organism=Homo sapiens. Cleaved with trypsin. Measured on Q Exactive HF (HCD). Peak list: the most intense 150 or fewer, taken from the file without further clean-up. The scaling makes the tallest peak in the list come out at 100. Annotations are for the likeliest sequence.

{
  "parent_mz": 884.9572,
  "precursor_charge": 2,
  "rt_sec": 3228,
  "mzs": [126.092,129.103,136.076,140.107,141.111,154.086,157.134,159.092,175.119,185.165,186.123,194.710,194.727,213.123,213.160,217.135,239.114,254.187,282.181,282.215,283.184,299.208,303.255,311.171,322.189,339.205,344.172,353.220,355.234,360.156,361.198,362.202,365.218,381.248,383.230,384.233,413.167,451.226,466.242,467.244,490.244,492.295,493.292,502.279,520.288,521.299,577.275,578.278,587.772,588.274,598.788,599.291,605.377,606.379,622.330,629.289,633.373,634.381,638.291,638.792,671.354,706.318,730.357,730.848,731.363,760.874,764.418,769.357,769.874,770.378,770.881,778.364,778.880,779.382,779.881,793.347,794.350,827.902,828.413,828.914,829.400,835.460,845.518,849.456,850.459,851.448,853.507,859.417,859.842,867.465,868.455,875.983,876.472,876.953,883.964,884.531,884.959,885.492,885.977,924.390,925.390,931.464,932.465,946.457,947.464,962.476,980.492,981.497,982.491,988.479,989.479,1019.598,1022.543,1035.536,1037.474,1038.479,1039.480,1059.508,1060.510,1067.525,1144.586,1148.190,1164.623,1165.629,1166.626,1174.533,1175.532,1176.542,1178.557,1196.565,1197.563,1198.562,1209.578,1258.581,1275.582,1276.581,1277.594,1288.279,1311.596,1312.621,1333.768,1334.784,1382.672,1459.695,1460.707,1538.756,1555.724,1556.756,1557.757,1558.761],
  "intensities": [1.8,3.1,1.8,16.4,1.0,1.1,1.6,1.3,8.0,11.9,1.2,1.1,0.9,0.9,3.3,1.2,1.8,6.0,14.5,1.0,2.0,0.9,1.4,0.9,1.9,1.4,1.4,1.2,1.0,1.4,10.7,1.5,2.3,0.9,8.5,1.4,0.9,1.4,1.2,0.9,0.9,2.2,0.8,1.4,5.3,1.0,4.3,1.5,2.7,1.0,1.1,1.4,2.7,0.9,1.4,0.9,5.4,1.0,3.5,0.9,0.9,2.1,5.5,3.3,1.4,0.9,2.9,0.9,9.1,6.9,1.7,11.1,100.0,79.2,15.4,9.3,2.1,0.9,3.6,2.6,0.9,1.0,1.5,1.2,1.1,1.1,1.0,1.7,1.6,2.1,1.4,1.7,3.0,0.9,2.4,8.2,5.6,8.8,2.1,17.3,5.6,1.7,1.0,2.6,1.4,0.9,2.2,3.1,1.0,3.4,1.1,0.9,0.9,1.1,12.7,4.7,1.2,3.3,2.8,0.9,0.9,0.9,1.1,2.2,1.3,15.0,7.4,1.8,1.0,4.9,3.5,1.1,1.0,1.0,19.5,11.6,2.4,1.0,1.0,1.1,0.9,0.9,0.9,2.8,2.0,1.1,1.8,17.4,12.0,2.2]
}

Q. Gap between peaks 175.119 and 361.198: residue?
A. Difference 186.079, in line with tryptophan (W) (residue mass 186.079).

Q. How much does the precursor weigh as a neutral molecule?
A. (m/z − 1.00728) × 2 = 1767.900 Da.

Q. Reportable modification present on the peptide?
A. Yes, modified as follows: propionylation on K4.

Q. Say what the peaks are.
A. 175.12: y1+, 361.20: y2+, 490.24: y3+, 577.28: y4+, 706.32: y5+, 793.35: y6+, 924.39: y7+, 1037.47: y8+, 1174.53: y9+, 587.77: y9++, 1275.58: y10+, 638.29: y10++, 1459.70: y11+, 730.36: y11++, 1556.76: y12+, 778.88: y12++, 828.41: y13++, 213.16: b2+, 845.52: b7+, 344.17: y2-NH3+, 629.29: y10-H2O++, 1538.76: y12-H2O+, 769.87: y12-H2O++, 185.17: a2+, 282.22: a3+, 884.96: precursor++, 239.11: int. TH, 254.19: int. PK[Propionyl]-CO, 282.18: int. PK[Propionyl], 365.22: int. PK[Propionyl]T-H2O, 381.25: int. VPK[Propionyl], 383.23: int. PK[Propionyl]T, 520.29: int. PK[Propionyl]TH, 633.37: int. PK[Propionyl]THL, 764.42: int. PK[Propionyl]THLM, 159.09: imm W, 283.18: int. PK[Propionyl] isotope, 362.20: y2+ isotope, 384.23: int. PK[Propionyl]T isotope, 578.28: y4+ isotope, 588.27: y9++ isotope, 634.38: int. PK[Propionyl]THL isotope, 638.79: y10++ isotope, 770.38: y12-H2O++ isotope, 770.88: y12-H2O++ 2nd isotope, 779.38: y12++ isotope, 779.88: y12++ 2nd isotope, 794.35: y6+ isotope, 828.91: y13++ isotope, 925.39: y7+ isotope, 1038.48: y8+ isotope, 1039.48: y8+ 2nd isotope, 1175.53: y9+ isotope, 1176.54: y9+ 2nd isotope, 1276.58: y10+ isotope, 1277.59: y10+ 2nd isotope, 1460.71: y11+ isotope, 1557.76: y12+ isotope, 1558.76: y12+ 2nd isotope

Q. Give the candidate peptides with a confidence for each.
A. LVPK[Propionyl]THLMSESEWR, 0.90